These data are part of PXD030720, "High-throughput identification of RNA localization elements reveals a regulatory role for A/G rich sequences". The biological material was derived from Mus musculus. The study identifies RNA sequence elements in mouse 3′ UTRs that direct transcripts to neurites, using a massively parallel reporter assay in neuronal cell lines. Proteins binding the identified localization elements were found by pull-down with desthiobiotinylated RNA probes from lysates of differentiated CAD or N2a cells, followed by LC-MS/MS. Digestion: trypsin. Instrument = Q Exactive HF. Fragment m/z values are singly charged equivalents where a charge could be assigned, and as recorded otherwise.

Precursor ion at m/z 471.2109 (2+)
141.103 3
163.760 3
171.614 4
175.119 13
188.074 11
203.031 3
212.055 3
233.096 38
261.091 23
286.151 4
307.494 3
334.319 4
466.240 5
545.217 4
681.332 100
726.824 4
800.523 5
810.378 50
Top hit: METNYQR (95%)
Modifications: none
Chemical formula: C38H60N12O14S
Calculated monoisotopic mass: 940.4073 Da
Precursor mass error: -0.0 ppm
Matched intensity: 83%
Bonds covered: 4 of 6
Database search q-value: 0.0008
Identified fragments:
mz,ion
175.119,y1
233.096,a2
261.091,b2
286.151,y2-NH3
466.240,y3
681.332,y5
810.378,y6